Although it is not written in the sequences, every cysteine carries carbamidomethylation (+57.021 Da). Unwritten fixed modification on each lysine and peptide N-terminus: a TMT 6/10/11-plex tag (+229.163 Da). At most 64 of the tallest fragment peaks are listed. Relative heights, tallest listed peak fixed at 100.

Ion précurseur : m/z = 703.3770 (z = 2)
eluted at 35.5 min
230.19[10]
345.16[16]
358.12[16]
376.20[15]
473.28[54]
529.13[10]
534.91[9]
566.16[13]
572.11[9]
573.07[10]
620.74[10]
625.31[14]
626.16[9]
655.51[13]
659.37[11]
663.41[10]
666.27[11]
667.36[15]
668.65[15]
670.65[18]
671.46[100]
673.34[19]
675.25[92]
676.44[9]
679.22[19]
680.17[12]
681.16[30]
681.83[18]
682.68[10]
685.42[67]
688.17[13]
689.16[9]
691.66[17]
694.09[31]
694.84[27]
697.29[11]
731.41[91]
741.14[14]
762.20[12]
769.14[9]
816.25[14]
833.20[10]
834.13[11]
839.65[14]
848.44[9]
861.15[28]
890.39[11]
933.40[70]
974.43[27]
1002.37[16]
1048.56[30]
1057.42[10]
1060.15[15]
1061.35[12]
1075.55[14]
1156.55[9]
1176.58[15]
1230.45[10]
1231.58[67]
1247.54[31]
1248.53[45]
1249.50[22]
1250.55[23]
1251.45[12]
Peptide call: QDSDSVITVGR [very high]
Precursor mass error: -1.2 ppm
Matched intensity: 37%
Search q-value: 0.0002
Measured neutral mass: 1404.739 Da
Order taken from the database: S3-D4, V6-I7, V9-G10
Identified fragments:
230.19[10] "?"
345.16[16] "?"
358.12[16] "b1"
376.20[15] "?"
473.28[54] "b2"
529.13[10] "?"
534.91[9] "?"
566.16[13] "?"
572.11[9] "?"
573.07[10] "?"
620.74[10] "?"
625.31[14] "?"
626.16[9] "?"
655.51[13] "?"
659.37[11] "?"
663.41[10] "?"
666.27[11] "?"
667.36[15] "?"
668.65[15] "?"
670.65[18] "?"
671.46[100] "?"
673.34[19] "?"
675.25[92] "b4"
676.44[9] "b4+i"
679.22[19] "?"
680.17[12] "?"
681.16[30] "?"
681.83[18] "?"
682.68[10] "?"
685.42[67] "?"
688.17[13] "?"
689.16[9] "?"
691.66[17] "?"
694.09[31] "p-H2O^2"
694.84[27] "?"
697.29[11] "?"
731.41[91] "y7"
741.14[14] "?"
762.20[12] "b5"
769.14[9] "?"
816.25[14] "?"
833.20[10] "?"
834.13[11] "?"
839.65[14] "?"
848.44[9] "?"
861.15[28] "?"
890.39[11] "?"
933.40[70] "y9"
974.43[27] "b7"
1002.37[16] "?"
1048.56[30] "y10"
1057.42[10] "b8-H2O"
1060.15[15] "?"
1061.35[12] "?"
1075.55[14] "b8"
1156.55[9] "b9-H2O"
1176.58[15] "?"
1230.45[10] "?"
1231.58[67] "b10"
1247.54[31] "?"
1248.53[45] "?"
1249.50[22] "?"
1250.55[23] "?"
1251.45[12] "?"

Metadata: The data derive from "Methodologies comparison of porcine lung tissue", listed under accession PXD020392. The sample comes from Sus scrofa domesticus. The sample: material: lung tissue; tmt mix: control and hydrogen sulfide inhalation lung samples; fraction: fraction 4. The proteins had been digested by trypsin. Spectra were acquired by CID fragmentation; the instrument was Orbitrap Fusion Lumos. Fragment m/z values are accurate only to about 0.5.